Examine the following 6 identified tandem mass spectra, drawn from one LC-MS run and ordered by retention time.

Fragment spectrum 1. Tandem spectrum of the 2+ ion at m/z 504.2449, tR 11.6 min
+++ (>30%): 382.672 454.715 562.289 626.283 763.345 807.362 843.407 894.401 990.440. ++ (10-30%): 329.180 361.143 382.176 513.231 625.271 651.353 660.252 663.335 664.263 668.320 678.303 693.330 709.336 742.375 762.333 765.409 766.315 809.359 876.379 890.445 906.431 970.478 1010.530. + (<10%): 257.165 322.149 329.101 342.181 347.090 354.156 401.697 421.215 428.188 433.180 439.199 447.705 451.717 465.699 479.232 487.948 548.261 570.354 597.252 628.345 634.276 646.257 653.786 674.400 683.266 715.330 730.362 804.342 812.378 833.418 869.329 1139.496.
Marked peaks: 562.289 [y5+], 693.330 [y6+ +M], 807.362 [y7+ +N], 894.401 [y8+ +S], 447.705 [y8++], 329.180 [y3-NH3+], 876.379 [y8-H2O+], 428.188 [b4-H2O+]
Likeliest peptide: ISNMTDQAK
Reliability: 99%
Calculated mass: 1006.4753 Da

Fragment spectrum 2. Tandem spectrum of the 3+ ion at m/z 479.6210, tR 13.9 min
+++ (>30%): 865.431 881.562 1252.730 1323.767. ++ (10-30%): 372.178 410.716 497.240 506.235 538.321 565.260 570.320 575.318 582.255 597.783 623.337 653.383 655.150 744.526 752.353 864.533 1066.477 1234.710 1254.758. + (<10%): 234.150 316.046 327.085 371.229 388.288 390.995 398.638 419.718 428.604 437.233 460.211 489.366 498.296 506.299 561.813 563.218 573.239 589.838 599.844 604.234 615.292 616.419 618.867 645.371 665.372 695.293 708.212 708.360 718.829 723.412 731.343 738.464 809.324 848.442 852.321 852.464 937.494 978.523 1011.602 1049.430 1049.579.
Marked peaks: 388.288 [y3+ +IKK], 881.562 [y7+], 570.320 [y9++ +EE], 1252.730 [y10+ +I], 1323.767 [y11+ +A], 1049.579 [b9+], 864.533 [y7-NH3+], 561.813 [y9-NH3++], 1234.710 [y10-H2O+], 653.383 [y11-H2O++], 372.178 [int IEE]
Likeliest peptide: IAIEEHKEVIKK
Reliability: 85%
Also possible: none of these [15%]
Calculated mass: 1435.8399 Da

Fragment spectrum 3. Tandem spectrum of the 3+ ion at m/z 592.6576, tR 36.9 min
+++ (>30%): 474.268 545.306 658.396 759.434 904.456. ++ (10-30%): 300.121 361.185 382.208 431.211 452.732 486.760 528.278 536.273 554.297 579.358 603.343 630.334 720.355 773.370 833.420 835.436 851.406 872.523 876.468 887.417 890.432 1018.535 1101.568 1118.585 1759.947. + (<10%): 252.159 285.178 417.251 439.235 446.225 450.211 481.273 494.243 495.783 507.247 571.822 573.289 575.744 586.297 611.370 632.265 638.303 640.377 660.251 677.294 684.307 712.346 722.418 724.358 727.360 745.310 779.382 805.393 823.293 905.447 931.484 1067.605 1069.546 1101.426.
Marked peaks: 417.251 [y4+], 474.268 [y5+ +G], 545.306 [y6+ +A], 658.396 [y7+ +I], 759.434 [y8+ +T], 872.523 [y9+ +L], 833.420 [b8+], 904.456 [b9+ +A], 452.732 [b9++], 1118.585 [b11+ +LT], 528.278 [y6-NH3+], 554.297 [b6-H2O+], 1101.568 [b11-NH3+]
Likeliest peptide: VKGADTFNALTIAGVGNK
Reliability: 90%
Calculated mass: 1774.9577 Da

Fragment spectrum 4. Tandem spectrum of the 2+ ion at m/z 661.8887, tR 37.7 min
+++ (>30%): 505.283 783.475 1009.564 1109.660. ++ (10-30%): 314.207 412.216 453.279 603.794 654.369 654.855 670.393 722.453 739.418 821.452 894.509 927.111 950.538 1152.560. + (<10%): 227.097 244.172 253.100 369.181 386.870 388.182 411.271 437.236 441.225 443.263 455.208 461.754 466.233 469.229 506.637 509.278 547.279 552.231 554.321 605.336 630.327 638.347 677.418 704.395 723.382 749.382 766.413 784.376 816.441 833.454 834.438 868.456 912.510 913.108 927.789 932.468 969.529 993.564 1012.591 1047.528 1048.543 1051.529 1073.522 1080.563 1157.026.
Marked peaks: 443.263 [y4+], 670.393 [y6+ +IN], 783.475 [y7+ +I], 912.510 [y8+ +E], 1009.564 [y9+ +P], 505.283 [y9++], 314.207 [b3+ +TIV], 894.509 [y8-H2O+]
Likeliest peptide: TIVPEIINQAPK
Reliability: 90%
Calculated mass: 1321.7606 Da

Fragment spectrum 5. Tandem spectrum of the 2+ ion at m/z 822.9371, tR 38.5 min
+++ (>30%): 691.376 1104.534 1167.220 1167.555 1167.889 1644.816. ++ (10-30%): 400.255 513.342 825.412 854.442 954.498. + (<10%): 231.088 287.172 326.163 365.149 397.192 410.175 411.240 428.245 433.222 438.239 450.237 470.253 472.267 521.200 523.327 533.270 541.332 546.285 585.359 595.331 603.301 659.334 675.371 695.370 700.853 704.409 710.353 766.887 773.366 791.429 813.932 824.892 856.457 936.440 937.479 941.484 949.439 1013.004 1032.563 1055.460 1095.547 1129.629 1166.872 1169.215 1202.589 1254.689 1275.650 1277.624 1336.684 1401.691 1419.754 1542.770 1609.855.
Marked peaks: 438.239 [y3+ +YQK], 691.376 [y6+ +PGV], 854.442 [y7+ +Y], 941.484 [y8+ +S], 1104.534 [y9+ +Y], 428.245 [b5+], 541.332 [b6+ +I], 704.409 [b7+ +Y], 791.429 [b8+ +S], 954.498 [b9+ +Y], 1401.691 [y13-NH3+], 700.853 [y13-H2O++], 523.327 [b6-H2O+], 400.255 [a5+], 513.342 [a6+], 813.932 [p-H2O++]
Likeliest peptide: LLGSGIYSYPGVYQK
Reliability: 90%
Calculated mass: 1643.8559 Da

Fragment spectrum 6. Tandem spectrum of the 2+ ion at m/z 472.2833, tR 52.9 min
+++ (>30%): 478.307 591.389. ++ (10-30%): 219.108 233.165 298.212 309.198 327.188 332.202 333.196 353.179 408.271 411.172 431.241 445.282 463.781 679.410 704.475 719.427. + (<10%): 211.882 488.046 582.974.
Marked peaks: 478.307 [y4+], 591.389 [y5+ +I], 704.475 [y6+ +I], 353.179 [b3+ +(pyro)-QQI], 298.212 [int IIA], 445.282 [int IIAF]
Likeliest peptide: (pyro)-QQIIAFLK
Reliability: 90%
Calculated mass: 942.5539 Da

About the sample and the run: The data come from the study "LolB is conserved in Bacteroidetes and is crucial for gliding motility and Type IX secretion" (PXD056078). The analysed material came from Flavobacterium johnsoniae. Protease used: trypsin. The data come from timsTOF Pro.